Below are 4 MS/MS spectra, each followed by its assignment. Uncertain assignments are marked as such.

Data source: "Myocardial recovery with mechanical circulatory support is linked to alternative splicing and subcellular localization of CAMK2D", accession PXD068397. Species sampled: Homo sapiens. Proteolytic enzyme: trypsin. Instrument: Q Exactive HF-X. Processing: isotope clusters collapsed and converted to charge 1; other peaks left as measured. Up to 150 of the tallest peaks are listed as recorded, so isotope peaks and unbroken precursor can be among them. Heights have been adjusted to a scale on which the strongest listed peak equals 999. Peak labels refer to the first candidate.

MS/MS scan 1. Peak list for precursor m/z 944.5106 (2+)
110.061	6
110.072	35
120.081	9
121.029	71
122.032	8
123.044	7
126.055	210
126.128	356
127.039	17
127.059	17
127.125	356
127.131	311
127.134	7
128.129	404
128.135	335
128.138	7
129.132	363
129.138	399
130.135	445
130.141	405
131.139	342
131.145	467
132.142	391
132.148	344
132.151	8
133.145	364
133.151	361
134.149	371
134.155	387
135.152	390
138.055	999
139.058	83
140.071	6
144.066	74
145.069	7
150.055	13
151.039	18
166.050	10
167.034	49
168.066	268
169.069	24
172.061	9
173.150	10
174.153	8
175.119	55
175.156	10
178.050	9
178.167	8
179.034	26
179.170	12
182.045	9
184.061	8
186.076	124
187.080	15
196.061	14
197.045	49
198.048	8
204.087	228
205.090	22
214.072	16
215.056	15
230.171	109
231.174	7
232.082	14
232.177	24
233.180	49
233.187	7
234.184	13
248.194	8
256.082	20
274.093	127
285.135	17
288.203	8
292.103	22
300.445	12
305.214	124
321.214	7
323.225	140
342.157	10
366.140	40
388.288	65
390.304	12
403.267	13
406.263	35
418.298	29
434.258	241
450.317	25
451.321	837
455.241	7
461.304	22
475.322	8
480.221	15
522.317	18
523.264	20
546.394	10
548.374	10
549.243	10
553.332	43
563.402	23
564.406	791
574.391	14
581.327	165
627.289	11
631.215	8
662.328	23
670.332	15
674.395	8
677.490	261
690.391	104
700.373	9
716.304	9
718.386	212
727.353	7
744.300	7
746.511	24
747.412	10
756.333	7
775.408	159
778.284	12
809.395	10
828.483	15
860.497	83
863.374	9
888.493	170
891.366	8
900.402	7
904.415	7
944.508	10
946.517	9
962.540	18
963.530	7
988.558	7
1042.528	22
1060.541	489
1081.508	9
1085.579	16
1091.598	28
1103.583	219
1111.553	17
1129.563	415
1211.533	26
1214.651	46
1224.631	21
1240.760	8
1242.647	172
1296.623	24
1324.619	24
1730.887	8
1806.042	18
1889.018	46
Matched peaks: 451.321 y1, 564.406 y2, 677.490 y3, 828.483 y4, 434.258 b1, 581.327 b2, 718.386 b3, 775.408 b4, 888.493 b5, 1060.541 b7, 1211.533 b8, 1324.619 b9, 546.394 y2-H2O, 700.373 b3-H2O, 1042.528 b7-H2O, 406.263 a1, 553.332 a2, 690.391 a3, 747.412 a4, 860.497 a5, 1296.623 a9, 944.508 p++, 285.135 FH internal, 342.157 FHG internal, 455.241 FHGL internal, 110.072 imm H, 120.081 imm F, 305.214 tag ion, 126.128 reporter, 127.125 reporter, 127.131 reporter, 127.134 reporter, 128.129 reporter, 128.135 reporter, 128.138 reporter, 129.132 reporter, 129.138 reporter, 130.135 reporter, 130.141 reporter, 131.139 reporter, 131.145 reporter, 132.142 reporter, 132.148 reporter, 132.151 reporter, 133.145 reporter, 133.151 reporter, 134.149 reporter, 134.155 reporter, 135.152 reporter
Putative peptide: [+304.2071]-EFHGLGDC[+47.9847]IIK[+304.2071]
Confidence in the match: strong, 90%
Lower-ranked matches: none in contention
Modified residues: a TMTpro tag on the N-terminus, trioxidation on C8 and a TMTpro tag on K11 | Error: +0.5 ppm | Share of listed intensity explained: 70% | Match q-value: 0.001 | Observed mass: 1887.007 Da | Residues whose order the peaks leave open: G6-D7

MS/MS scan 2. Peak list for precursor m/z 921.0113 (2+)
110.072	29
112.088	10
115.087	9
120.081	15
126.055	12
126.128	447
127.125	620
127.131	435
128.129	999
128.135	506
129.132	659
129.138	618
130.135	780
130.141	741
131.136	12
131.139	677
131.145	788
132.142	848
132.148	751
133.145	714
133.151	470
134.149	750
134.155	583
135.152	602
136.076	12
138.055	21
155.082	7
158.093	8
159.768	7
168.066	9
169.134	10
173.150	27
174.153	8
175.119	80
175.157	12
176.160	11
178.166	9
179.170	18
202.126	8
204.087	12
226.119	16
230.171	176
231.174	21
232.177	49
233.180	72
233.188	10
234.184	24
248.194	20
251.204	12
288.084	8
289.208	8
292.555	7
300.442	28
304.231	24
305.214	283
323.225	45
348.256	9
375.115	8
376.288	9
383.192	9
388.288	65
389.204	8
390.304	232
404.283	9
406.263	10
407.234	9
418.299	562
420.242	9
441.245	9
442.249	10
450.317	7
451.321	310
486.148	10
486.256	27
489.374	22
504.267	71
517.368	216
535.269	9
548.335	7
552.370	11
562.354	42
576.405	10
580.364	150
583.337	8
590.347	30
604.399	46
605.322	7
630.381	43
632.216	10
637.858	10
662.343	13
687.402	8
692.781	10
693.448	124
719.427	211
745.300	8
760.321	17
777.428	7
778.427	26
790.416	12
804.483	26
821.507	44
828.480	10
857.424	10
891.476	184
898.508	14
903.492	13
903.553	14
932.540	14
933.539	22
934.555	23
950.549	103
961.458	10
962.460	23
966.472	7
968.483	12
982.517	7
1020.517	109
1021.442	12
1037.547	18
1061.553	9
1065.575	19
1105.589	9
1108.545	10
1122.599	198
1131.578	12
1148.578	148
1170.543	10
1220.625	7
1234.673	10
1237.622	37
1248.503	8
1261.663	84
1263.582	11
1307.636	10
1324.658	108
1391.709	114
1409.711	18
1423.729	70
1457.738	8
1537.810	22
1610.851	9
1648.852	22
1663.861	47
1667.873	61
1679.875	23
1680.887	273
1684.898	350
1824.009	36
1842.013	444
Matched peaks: 451.321 y1, 580.364 y2, 693.448 y3, 821.507 y4, 950.549 y5, 1065.575 y6, 1122.599 y7, 1237.622 y8, 1324.658 y9, 1423.729 y10, 418.299 b1, 517.368 b2, 604.399 b3, 719.427 b4, 891.476 b6, 1020.517 b7, 1148.578 b8, 1261.663 b9, 562.354 y2-H2O, 804.483 y4-NH3, 932.540 y5-H2O, 1307.636 y9-NH3, 390.304 a1, 489.374 a2, 576.405 a3, 288.084 N[+0.9840]GD internal, 375.115 SN[+0.9840]GD internal, 305.214 tag ion, 126.128 reporter, 127.125 reporter, 127.131 reporter, 128.129 reporter, 128.135 reporter, 129.132 reporter, 129.138 reporter, 130.135 reporter, 130.141 reporter, 131.136 reporter, 131.139 reporter, 131.145 reporter, 132.142 reporter, 132.148 reporter, 133.145 reporter, 133.151 reporter, 134.149 reporter, 134.155 reporter, 135.152 reporter
Putative peptide: [+304.2071]-IVSN[+0.9840]GDEQLEK[+304.2071]
Confidence in the match: very strong, 99%
Lower-ranked matches: none in contention
Modified residues: a TMTpro tag on the N-terminus, deamidation on N4 and a TMTpro tag on K11 | Error: +0.3 ppm | Share of listed intensity explained: 83% | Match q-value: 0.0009 | Observed mass: 1840.008 Da | Residues whose order the peaks leave open: none

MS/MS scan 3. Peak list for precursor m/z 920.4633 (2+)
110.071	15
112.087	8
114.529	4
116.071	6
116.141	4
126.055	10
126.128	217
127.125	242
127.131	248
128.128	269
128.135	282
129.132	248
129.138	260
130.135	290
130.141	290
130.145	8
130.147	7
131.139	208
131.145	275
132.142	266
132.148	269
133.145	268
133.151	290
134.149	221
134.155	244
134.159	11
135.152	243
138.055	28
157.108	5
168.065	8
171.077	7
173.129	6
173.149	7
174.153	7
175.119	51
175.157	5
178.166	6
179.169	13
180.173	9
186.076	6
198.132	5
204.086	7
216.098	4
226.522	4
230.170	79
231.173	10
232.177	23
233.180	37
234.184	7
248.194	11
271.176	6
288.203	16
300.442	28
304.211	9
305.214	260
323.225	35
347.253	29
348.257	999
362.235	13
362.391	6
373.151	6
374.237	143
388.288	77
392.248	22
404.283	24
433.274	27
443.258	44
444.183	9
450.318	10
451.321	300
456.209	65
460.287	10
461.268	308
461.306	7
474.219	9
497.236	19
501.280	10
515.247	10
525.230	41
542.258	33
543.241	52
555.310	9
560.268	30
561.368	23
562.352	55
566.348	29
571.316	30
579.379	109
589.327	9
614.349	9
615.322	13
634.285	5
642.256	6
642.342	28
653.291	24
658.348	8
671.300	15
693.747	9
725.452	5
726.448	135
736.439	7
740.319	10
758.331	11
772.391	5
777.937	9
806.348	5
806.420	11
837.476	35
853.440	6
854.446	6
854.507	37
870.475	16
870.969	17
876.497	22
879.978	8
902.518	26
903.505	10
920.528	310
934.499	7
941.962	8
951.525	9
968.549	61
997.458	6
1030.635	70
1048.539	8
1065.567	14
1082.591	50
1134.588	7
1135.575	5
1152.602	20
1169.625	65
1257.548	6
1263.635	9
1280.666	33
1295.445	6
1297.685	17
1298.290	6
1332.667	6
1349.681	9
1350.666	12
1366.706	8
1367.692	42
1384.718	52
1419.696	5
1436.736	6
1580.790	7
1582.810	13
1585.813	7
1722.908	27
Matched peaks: 451.321 y1, 579.379 y2, 726.448 y3, 854.507 y4, 968.549 y5, 1082.591 y6, 1169.625 y7, 1297.685 y8, 1384.718 y9, 456.209 b1, 543.241 b2, 671.300 b3, 758.331 b4, 561.368 y2-H2O, 562.352 y2-NH3, 837.476 y4-NH3, 951.525 y5-NH3, 1065.567 y6-NH3, 1152.602 y7-NH3, 1280.666 y8-NH3, 1366.706 y9-H2O, 1367.692 y9-NH3, 525.230 b2-H2O, 653.291 b3-H2O, 740.319 b4-H2O, 515.247 a2, 444.183 QSNN internal, 305.214 tag ion, 126.128 reporter, 127.125 reporter, 127.131 reporter, 128.128 reporter, 128.135 reporter, 129.132 reporter, 129.138 reporter, 130.135 reporter, 130.141 reporter, 130.145 reporter, 130.147 reporter, 131.139 reporter, 131.145 reporter, 132.142 reporter, 132.148 reporter, 133.145 reporter, 133.151 reporter, 134.149 reporter, 134.155 reporter, 134.159 reporter, 135.152 reporter
Putative peptide: [+304.2071]-C[+47.9847]SQSNNQFQK[+304.2071]
Confidence in the match: strong, 90%
Lower-ranked matches: none in contention
Modified residues: a TMTpro tag on the N-terminus, trioxidation on C1 and a TMTpro tag on K10 | Error: +2.3 ppm | Share of listed intensity explained: 66% | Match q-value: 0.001 | Observed mass: 1838.912 Da | Residues whose order the peaks leave open: none

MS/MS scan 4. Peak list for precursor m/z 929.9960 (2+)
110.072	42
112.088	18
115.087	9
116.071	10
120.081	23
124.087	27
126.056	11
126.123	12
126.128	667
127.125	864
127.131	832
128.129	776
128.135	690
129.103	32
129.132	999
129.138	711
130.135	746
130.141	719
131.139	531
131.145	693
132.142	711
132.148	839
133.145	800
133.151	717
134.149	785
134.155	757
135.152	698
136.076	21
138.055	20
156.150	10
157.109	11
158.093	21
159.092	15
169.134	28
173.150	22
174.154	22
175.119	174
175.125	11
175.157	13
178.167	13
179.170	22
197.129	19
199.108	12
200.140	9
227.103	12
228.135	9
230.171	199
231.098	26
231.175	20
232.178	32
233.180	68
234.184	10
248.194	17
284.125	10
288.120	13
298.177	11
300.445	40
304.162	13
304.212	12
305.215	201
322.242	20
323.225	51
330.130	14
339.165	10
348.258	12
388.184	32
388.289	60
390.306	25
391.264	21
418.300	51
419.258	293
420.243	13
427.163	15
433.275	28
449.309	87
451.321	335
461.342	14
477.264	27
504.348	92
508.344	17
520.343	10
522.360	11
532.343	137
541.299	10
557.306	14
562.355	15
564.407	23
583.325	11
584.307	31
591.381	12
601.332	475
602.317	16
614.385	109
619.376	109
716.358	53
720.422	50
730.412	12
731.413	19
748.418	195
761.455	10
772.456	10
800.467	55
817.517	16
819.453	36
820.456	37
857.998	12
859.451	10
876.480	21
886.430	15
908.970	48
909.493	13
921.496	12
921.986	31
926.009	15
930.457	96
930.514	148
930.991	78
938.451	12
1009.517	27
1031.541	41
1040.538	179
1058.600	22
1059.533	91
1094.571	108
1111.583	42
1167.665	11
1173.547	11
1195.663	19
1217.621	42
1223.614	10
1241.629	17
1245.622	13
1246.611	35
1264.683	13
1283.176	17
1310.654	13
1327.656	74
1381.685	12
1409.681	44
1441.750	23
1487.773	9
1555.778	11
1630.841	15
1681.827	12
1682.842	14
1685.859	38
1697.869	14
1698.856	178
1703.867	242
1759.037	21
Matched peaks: 451.321 y1, 614.385 y2, 800.467 y3, 1040.538 y5, 1111.583 y6, 1327.656 y8, 419.258 b1, 532.343 b2, 619.376 b3, 748.418 b4, 819.453 b5, 1059.533 b7, 1245.622 b8, 730.412 b4-H2O, 391.264 a1, 504.348 a2, 591.381 a3, 720.422 a4, 1031.541 a7, 1217.621 a8, 288.120 SEA internal, 427.163 E[-18.0106]EW internal, 136.076 imm Y, 159.092 imm W, 305.215 tag ion, 126.123 reporter, 126.128 reporter, 127.125 reporter, 127.131 reporter, 128.129 reporter, 128.135 reporter, 129.132 reporter, 129.138 reporter, 130.135 reporter, 130.141 reporter, 131.139 reporter, 131.145 reporter, 132.142 reporter, 132.148 reporter, 133.145 reporter, 133.151 reporter, 134.149 reporter, 134.155 reporter, 135.152 reporter, 820.456 b5 isotope
Putative peptide: [+304.2071]-NISEAE[-18.0106]EWYK[+304.2071]
Confidence in the match: weak, 50%
Lower-ranked matches: [+304.2071]-NISEAEE[-18.0106]WYK[+304.2071] [very weak, 35%]
Localization is not certain.
Observed mass: 1857.977 Da